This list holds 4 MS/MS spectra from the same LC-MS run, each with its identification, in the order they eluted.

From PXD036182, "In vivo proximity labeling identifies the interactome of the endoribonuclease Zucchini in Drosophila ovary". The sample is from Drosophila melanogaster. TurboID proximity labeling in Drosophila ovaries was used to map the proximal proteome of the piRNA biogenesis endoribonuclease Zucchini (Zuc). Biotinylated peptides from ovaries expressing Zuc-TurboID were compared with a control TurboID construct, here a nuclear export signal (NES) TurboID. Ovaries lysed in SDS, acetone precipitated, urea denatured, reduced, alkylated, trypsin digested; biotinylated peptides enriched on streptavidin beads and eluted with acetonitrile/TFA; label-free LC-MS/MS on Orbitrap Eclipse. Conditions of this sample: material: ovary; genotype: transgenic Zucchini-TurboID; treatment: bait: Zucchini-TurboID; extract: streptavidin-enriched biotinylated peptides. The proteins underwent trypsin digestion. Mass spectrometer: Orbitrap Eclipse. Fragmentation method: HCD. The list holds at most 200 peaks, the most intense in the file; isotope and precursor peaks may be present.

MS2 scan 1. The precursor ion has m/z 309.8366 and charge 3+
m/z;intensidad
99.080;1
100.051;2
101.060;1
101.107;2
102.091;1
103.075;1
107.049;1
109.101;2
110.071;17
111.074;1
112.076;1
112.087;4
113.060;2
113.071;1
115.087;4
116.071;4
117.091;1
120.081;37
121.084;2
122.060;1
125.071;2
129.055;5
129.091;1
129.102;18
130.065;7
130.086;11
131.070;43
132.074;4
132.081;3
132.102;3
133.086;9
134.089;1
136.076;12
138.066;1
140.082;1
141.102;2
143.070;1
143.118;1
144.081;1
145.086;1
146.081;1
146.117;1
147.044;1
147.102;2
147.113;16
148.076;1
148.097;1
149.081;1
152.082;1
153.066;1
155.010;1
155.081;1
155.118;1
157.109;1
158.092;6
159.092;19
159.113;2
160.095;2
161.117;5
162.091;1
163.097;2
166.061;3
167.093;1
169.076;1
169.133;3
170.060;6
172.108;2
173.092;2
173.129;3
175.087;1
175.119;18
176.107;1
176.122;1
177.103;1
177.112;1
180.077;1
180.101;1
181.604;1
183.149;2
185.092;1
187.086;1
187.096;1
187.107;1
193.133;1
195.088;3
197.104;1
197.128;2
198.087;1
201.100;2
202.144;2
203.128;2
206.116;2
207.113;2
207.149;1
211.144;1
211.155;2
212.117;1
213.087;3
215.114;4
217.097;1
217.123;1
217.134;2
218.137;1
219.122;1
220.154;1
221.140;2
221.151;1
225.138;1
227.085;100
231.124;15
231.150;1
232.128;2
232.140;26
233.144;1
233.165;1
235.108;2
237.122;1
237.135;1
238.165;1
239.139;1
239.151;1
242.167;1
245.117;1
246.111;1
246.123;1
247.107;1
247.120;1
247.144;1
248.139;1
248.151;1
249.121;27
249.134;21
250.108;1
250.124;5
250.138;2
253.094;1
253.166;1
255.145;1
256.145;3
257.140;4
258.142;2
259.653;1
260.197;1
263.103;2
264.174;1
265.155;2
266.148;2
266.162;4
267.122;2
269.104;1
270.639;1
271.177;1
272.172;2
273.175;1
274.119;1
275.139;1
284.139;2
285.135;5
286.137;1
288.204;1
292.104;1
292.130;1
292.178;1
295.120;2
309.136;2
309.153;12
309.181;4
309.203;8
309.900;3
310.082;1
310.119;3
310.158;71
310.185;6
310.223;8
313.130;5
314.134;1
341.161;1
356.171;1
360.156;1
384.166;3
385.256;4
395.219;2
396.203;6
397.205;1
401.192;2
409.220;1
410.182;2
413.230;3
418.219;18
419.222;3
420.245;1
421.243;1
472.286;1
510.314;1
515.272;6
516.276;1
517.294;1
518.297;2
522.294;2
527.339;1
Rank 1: KHFPWGR
Match confidence: 95%
Explained peaks: 101.107 a1, 110.071 Imm-H, 111.074 Imm-H isotope, 112.087 Imm-R-NH3, 120.081 Imm-F, 121.084 Imm-F isotope, 125.071 b2-NH3++, 157.109 y1-H2O, 158.092 y1-NH3, 159.092 Imm-W, 160.095 Imm-W isotope, 175.119 y1, 176.122 y1 isotope, 201.100 y3-NH3++, 215.114 y2-NH3, 232.140 y2, 233.144 y2 isotope, 238.165 a2, 248.151 b2-H2O, 249.134 b2-NH3, 250.138 b2-NH3 isotope, 266.162 b2, 341.161 internal PWG, 395.219 b3-H2O, 396.203 b3-NH3, 397.205 b3-NH3 isotope, 401.192 y3-NH3, 413.230 b3, 418.219 y3, 419.222 y3 isotope, 515.272 y4, 516.276 y4 isotope

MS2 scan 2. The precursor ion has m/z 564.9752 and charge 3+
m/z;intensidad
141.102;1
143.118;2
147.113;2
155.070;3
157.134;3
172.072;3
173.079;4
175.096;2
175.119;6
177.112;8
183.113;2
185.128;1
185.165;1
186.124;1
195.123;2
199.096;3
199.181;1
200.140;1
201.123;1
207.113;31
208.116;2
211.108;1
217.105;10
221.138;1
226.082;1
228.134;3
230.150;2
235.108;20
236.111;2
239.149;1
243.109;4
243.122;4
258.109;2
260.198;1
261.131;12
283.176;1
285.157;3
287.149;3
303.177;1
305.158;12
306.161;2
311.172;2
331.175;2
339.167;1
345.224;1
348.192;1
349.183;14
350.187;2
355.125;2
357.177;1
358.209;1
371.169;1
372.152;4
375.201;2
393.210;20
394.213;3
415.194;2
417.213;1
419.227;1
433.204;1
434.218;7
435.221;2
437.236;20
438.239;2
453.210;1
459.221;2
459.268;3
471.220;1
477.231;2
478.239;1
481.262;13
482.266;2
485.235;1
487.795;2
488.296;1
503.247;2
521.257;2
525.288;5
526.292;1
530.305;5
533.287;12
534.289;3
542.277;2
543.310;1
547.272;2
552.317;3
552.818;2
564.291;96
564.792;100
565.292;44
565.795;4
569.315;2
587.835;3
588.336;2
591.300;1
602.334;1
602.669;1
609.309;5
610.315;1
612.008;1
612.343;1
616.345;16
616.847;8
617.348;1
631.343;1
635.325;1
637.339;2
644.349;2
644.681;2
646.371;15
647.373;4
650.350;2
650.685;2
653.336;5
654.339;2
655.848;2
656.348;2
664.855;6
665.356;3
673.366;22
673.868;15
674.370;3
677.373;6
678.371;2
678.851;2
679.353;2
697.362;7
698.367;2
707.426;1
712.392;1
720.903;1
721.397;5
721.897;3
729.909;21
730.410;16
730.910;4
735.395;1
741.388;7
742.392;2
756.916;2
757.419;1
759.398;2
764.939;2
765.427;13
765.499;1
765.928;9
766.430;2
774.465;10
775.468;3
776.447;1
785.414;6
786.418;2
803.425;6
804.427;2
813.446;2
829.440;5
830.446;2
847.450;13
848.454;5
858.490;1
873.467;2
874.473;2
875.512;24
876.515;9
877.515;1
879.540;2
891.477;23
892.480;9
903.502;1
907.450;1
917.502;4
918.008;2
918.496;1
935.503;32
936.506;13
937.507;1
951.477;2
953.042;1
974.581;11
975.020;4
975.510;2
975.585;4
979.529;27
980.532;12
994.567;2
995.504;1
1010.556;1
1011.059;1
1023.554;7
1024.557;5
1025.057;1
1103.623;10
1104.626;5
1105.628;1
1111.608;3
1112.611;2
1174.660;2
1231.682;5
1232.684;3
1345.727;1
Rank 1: YALNGAEVTKIVMQR
Match confidence: 99%
Explained peaks: 175.119 y1, 207.113 a2, 208.116 a2 isotope, 235.108 b2, 236.111 b2 isotope, 243.109 internal NGA, 258.109 internal GAE, 285.157 internal LNG, 303.177 y2, 348.192 b3, 357.177 internal GAEV, 372.152 internal NGAE, 434.218 y3, 435.221 y3 isotope, 487.795 y8++, 488.296 y8++ isotope, 533.287 y4, 534.289 y4 isotope, 543.310 y9-H2O++, 552.317 y9++, 552.818 y9++ isotope, 587.835 y10++, 588.336 y10++ isotope, 616.345 y11++, 616.847 y11++ isotope, 617.348 y11++ 2nd isotope, 646.371 y5, 647.373 y5 isotope, 664.855 y12-NH3++, 665.356 y12-NH3++ isotope, 673.366 y12++, 673.868 y12++ isotope, 674.370 y12++ 2nd isotope, 720.903 y13-H2O++, 721.397 y13-NH3++, 721.897 y13-NH3++ isotope, 729.909 y13++, 730.410 y13++ isotope, 730.910 y13++ 2nd isotope, 756.916 y14-NH3++, 757.419 y14-NH3++ isotope, 765.427 y14++, 765.928 y14++ isotope, 766.430 y14++ 2nd isotope, 774.465 y6, 775.468 y6 isotope, 858.490 y7-NH3, 875.512 y7, 876.515 y7 isotope, 877.515 y7 2nd isotope, 974.581 y8, 975.585 y8 isotope, 1103.623 y9, 1104.626 y9 isotope, 1105.628 y9 2nd isotope, 1174.660 y10, 1231.682 y11, 1232.684 y11 isotope, 1345.727 y12
Probable co-eluting peptide: DPLKRAVVDQRLHFESGVVFANGIR, 5+, precursor 565.51. Ions: 345.224 y3, 459.268 y4, 530.305 y5, 677.373 y6, 776.447 y7, 879.540 b8, 994.567 b9

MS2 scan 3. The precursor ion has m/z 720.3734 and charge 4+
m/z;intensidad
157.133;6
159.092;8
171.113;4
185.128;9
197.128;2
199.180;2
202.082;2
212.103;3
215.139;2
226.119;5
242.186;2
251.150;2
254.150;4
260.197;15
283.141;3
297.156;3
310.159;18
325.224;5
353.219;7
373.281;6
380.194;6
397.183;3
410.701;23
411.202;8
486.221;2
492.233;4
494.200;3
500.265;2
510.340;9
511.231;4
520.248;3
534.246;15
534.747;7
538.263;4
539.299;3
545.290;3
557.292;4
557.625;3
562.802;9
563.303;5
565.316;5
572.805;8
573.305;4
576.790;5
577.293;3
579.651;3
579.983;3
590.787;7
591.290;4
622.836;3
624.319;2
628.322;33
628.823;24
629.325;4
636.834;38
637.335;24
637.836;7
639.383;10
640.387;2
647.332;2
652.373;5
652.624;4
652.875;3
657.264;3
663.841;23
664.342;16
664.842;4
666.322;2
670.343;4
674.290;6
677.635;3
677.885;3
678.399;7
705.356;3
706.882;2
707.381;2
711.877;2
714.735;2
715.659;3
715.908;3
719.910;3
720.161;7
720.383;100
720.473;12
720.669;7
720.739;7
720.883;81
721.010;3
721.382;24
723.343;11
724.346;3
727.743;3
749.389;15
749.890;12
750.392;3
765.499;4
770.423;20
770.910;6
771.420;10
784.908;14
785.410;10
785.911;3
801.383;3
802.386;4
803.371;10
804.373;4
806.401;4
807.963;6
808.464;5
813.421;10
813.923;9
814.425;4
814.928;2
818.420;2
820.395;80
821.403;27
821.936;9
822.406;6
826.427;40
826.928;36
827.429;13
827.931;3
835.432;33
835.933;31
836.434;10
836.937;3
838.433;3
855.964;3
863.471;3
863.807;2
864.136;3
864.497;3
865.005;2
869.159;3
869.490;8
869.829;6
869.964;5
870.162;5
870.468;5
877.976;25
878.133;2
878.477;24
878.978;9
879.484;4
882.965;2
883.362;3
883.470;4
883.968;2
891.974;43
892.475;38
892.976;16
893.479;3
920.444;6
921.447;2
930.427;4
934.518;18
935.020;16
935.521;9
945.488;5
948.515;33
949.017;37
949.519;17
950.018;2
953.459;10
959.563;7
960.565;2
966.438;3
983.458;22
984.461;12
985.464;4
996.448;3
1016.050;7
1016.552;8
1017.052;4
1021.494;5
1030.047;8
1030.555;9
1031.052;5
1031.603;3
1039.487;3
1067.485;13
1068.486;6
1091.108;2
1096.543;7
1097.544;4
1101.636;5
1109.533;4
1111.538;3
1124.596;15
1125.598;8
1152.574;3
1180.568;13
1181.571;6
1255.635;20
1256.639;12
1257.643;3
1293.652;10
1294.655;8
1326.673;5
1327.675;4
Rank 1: RAGYGPRWTVQPAGATLLYPGQNNYK
Match confidence: 90%
Explained peaks: 159.092 Imm-W, 197.128 internal TL-H2O, 215.139 internal TL, 226.119 internal QP, 283.141 internal PGQ, 297.156 internal QPA, 397.183 internal PGQN, 410.701 y7++, 411.202 y7++ isotope, 492.233 y8++, 520.248 y4-H2O, 538.263 y4, 557.292 b16+++, 557.625 b16+++ isotope, 572.805 b10++, 573.305 b10++ isotope, 628.322 b11-NH3++, 628.823 b11-NH3++ isotope, 629.325 b11-NH3++ 2nd isotope, 636.834 b11++, 637.335 b11++ isotope, 637.836 b11++ 2nd isotope, 647.332 y11-NH3++, 666.322 y5, 674.290 internal PGQNNY, 711.877 b13-H2O++, 723.343 y6, 724.346 y6 isotope, 749.389 b14++, 749.890 b14++ isotope, 750.392 b14++ 2nd isotope, 784.908 b15++, 785.410 b15++ isotope, 785.911 b15++ 2nd isotope, 803.371 y7-NH3, 804.373 y7-NH3 isotope, 820.395 y7, 821.403 y7 isotope, 822.406 y7 2nd isotope, 826.427 b16-H2O++, 826.928 b16-H2O++ isotope, 827.429 b16-H2O++ 2nd isotope, 827.931 b16-H2O++ 3rd isotope, 835.432 b16++, 835.933 b16++ isotope, 836.434 b16++ 2nd isotope, 836.937 b16++ 3rd isotope, 882.965 b17-H2O++, 883.470 b17-H2O++ isotope, 883.968 b17-H2O++ 2nd isotope, 891.974 b17++, 892.475 b17++ isotope, 892.976 b17++ 2nd isotope, 893.479 b17++ 3rd isotope, 948.515 b18++, 949.017 b18++ isotope, 949.519 b18++ 2nd isotope, 950.018 b18++ 3rd isotope, 966.438 y8-NH3, 983.458 y8, 984.461 y8 isotope, 985.464 y8 2nd isotope, 1030.047 b19++, 1030.555 b19++ isotope, 1031.052 b19++ 2nd isotope, 1096.543 y9, 1097.544 y9 isotope, 1255.635 b11-NH3, 1256.639 b11-NH3 isotope, 1257.643 b11-NH3 2nd isotope, 1293.652 y11-NH3, 1294.655 y11-NH3 isotope

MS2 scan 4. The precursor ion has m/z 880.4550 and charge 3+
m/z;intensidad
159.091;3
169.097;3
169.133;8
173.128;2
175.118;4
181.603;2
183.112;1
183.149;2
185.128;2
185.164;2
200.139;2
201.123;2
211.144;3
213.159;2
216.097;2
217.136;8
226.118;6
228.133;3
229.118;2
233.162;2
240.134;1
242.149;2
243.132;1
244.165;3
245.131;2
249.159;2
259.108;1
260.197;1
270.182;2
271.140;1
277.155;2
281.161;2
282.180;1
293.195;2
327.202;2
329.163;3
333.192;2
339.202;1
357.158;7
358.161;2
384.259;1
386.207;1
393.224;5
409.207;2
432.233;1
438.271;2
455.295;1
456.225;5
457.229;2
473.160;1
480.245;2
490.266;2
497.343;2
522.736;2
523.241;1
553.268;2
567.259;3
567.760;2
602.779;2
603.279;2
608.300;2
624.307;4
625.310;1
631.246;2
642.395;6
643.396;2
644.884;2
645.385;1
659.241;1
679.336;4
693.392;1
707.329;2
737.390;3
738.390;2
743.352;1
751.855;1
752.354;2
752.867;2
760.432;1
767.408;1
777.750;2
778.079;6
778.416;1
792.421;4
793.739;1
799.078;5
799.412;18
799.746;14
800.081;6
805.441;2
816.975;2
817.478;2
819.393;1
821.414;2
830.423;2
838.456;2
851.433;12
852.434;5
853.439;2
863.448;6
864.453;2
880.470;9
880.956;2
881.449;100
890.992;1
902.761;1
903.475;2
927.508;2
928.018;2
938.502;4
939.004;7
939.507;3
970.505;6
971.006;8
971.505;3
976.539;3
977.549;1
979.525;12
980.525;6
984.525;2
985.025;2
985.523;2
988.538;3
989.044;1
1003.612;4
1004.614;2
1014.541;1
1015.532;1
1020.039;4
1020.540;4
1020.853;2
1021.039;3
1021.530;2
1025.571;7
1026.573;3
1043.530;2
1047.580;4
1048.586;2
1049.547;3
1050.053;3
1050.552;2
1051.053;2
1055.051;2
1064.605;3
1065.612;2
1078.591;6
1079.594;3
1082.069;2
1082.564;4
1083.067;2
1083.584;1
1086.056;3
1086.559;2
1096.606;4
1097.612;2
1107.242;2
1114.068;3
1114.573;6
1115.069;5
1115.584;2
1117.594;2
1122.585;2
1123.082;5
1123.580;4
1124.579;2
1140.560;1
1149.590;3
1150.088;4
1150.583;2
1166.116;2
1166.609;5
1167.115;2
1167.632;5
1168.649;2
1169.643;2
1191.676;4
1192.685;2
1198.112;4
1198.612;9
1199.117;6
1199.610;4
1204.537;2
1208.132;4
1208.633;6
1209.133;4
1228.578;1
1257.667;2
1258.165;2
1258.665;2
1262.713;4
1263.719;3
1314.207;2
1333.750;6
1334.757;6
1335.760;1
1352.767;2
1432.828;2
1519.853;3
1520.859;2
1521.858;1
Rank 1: LMPAGMVC[+57.0215]M[+15.9949]LSVAALVKNLATYNR
Match confidence: 99%
Explained peaks: 175.118 y1, 217.136 a2, 226.118 internal PAG, 242.149 internal VAA, 245.131 b2, 357.158 internal MPAG, 358.161 internal MPAG isotope, 455.295 internal LVKN, 456.225 internal PAGMV, 457.229 internal PAGMV isotope, 490.266 y8++, 553.268 y4, 624.307 y5, 625.310 y5 isotope, 737.390 y6, 738.390 y6 isotope, 760.432 y14++, 799.078 y22+++, 816.975 y15++, 817.478 y15++ isotope, 851.433 y7, 852.434 y7 isotope, 853.439 y7 2nd isotope, 938.502 y17-CH4SO++, 939.004 y17-CH4SO++ isotope, 939.507 y17-CH4SO++ 2nd isotope, 970.505 y17++, 971.006 y17++ isotope, 971.505 y17++ 2nd isotope, 979.525 y8, 980.525 y8 isotope, 1020.039 y18++, 1020.540 y18++ isotope, 1021.039 y18++ 2nd isotope, 1078.591 y9, 1079.594 y9 isotope, 1082.069 y20-CH4SO++, 1082.564 y20-CH4SO++ isotope, 1083.067 y20-CH4SO++ 2nd isotope, 1086.056 b21-NH3++, 1086.559 b21-NH3++ isotope, 1114.068 y20++, 1114.573 y20++ isotope, 1115.069 y20++ 2nd isotope, 1117.594 y21-CH4SO++, 1149.590 y21++, 1150.088 y21++ isotope, 1150.583 y21++ 2nd isotope, 1166.116 y22-CH4SO++, 1166.609 y22-CH4SO++ isotope, 1167.115 y22-CH4SO++ 2nd isotope, 1191.676 y10, 1192.685 y10 isotope, 1198.112 y22++, 1198.612 y22++ isotope, 1199.117 y22++ 2nd isotope, 1199.610 y22++ 3rd isotope, 1262.713 y11, 1263.719 y11 isotope, 1333.750 y12, 1334.757 y12 isotope, 1335.760 y12 2nd isotope, 1432.828 y13, 1519.853 y14, 1520.859 y14 isotope, 1521.858 y14 2nd isotope